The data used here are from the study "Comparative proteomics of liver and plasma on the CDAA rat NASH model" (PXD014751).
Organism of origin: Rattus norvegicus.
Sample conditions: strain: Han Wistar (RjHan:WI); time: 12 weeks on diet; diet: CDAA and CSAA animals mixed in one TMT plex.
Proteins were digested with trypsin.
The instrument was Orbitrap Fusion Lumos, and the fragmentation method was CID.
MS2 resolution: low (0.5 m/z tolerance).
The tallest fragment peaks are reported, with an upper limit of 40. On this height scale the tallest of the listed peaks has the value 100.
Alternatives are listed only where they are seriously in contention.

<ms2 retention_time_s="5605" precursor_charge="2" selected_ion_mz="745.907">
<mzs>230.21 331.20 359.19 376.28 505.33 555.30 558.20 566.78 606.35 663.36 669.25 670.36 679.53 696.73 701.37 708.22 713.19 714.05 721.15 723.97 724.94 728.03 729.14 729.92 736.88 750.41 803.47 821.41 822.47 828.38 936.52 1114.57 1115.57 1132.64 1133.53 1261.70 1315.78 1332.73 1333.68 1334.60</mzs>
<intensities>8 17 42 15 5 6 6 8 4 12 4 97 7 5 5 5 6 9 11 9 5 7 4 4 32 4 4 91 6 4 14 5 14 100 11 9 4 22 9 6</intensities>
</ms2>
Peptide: (tmt)-EPVDASGTEK(tmt)
Confidence: confident, 99%
Other possibilities: none
Modifications: a TMT 6/10/11-plex tag on the N-terminus and a TMT 6/10/11-plex tag on K10; Chemical formula: C58[13C]8H109N13[15N]2O23; Calculated mass: 1489.8030 Da; Explained intensity: 77%; Protein match: 4-trimethylaminobutyraldehyde dehydrogenase (Aldh9a1, Q9JLJ3); Residues: 21-30; Species: Rattus norvegicus; Measured neutral mass: 1489.799 Da; Termini: one end was not made by the enzyme
Annotated peaks:
ion	m/z
a1	331.20
b1	359.19
y1	376.28
y2	505.33
b3	555.30
y9^2	566.78
y3	606.35
y4	663.36
b4	670.36
parent-H2O^2	736.88
y5	750.41
y6-H2O	803.47
y6	821.41
y6 M+1	822.47
b6	828.38
y7	936.52
y9-H2O	1114.57
b9	1115.57
y9	1132.64
y9 M+1	1133.53